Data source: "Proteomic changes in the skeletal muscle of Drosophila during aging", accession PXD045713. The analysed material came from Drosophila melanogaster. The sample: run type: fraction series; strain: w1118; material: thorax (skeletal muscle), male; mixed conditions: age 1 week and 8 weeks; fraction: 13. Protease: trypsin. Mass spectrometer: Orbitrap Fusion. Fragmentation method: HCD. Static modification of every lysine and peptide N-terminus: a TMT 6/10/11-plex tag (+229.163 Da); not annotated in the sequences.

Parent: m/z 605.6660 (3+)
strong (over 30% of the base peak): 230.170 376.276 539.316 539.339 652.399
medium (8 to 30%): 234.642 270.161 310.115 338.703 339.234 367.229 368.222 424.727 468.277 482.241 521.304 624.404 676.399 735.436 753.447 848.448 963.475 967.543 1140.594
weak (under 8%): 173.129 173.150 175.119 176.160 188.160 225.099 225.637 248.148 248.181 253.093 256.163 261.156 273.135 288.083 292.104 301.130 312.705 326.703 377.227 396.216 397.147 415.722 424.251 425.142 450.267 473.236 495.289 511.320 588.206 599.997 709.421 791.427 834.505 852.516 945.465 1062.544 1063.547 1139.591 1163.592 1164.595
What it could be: {"HTAITVDGDHYK": "almost certain, 99%"}
Mods: only the fixed ones
Bond coverage: 11 of 11
Taxon: Drosophila melanogaster
Neutral mass: 1813.976 Da
Marked peaks:
* 376.28 = y1 +K
* 539.34 = y2 +Y
* 676.40 = y3 +H
* 338.70 = y3^2
* 791.43 = y4 +D
* 396.22 = y4^2
* 848.45 = y5 +G
* 424.73 = y5^2
* 963.48 = y6 +D
* 482.24 = y6^2
* 1062.54 = y7 +V
* 1163.59 = y8 +T
* 367.23 = b1 +H
* 468.28 = b2 +T
* 234.64 = b2^2
* 539.32 = b3 +A
* 270.16 = b3^2
* 652.40 = b4 +I
* 326.70 = b4^2
* 753.45 = b5 +T
* 377.23 = b5^2
* 852.52 = b6 +V
* 967.54 = b7 +D
* 1139.59 = b9 +GD
* 415.72 = y5-H2O^2
* 945.47 = y6-H2O
* 473.24 = y6-H2O^2
* 450.27 = b2-H2O
* 225.64 = b2-H2O^2
* 521.30 = b3-H2O
* 261.16 = b3-H2O^2
* 735.44 = b5-H2O
* 368.22 = b5-H2O^2
* 834.51 = b6-H2O
* 339.23 = a1
* 511.32 = a3
* 624.40 = a4
* 600.00 = precursor-NH3^3
* 225.10 = int DH-CO
* 253.09 = int DH
* 273.14 = int HY-CO
* 288.08 = int DGD
* 301.13 = int HY
* 310.12 = int GDH
* 425.14 = int DGDH
* 230.17 = whole tag
* 1063.55 = y7+i
* 1140.59 = b9+i
* 1164.60 = y8+i